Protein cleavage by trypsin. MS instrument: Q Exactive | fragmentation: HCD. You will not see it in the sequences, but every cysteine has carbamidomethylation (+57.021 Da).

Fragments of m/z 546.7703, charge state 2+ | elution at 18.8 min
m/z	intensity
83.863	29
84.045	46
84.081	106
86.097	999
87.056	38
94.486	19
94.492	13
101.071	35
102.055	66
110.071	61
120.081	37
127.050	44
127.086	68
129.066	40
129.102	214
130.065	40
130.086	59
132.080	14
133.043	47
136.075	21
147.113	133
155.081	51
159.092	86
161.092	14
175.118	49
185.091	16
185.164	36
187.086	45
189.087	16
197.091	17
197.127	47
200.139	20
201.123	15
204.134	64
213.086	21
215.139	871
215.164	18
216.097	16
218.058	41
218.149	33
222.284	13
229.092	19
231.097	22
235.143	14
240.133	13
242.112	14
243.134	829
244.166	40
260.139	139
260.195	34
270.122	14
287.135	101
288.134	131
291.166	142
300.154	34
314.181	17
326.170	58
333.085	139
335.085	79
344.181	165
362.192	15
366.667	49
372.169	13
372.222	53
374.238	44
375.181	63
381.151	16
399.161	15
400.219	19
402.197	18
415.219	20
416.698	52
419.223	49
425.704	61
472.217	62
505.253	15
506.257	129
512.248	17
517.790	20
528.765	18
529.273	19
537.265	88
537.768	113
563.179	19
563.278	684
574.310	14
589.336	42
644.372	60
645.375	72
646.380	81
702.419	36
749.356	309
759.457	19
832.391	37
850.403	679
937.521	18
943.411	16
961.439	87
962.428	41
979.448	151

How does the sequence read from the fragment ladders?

The neutral mass is 1091.526 Da for the 2+ precursor at m/z 546.7703.

The y series goes from the C-terminus, and its starting value is water plus a proton (19.018):
y1 147.113: +128.095 = K
y2 204.134: +57.021 = G
y3 291.166: +87.032 = S
y4 419.223: +128.057 = Q
y5 506.257: +87.034 = S
y6 563.278: +57.021 = G
y7 749.356: +186.078 = W
y8 850.403: +101.047 = T
y9 979.448: +129.045 = E
The whole peptide (MH+) lies 113.09 above the last y ion, matching L/I

In the b series, reading runs from the N-terminus and begins at a proton (1.007):
b2 243.134: +242.127 = possibly E + L/I, or K + N (order not shown)
b3 344.181: +101.047 = T

The matched sequence, IETWGSQSGK, has a theoretical mass of 1091.525 Da. These steps cannot tell L from I.

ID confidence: 0.99
Fragment ions: 86.097 is imm L/I, 215.139 is a2, 243.134 is b2, 563.278 is y6, 850.403 is y8, 749.356 is y7, 129.102 is y1-H2O, 344.181 is b3, 979.448 is y9, 291.166 is y3, 260.139 is int(TW-CO), 147.113 is y1, 288.134 is int(TW), 506.257 is y5, 537.768 is p-H2O^2, 84.081 is imm K-NH3, 961.439 is y9-H2O, 159.092 is imm W, 102.055 is imm E, 204.134 is y2, 375.181 is y7^2, 425.704 is y8^2, 130.086 is y1-NH3, 326.170 is b3-H2O, 416.698 is y8-H2O^2, 419.223 is y4, 366.667 is y7-NH3^2, 84.045 is imm E-H2O, 962.428 is y9-NH3, 832.391 is y8-H2O, 101.071 is imm Q, 231.097 is int(ET), 213.086 is int(ET-H2O), 402.197 is y4-NH3, 512.248 is b4-H2O, 216.097 is int(SQ), 270.122 is int(TW-H2O)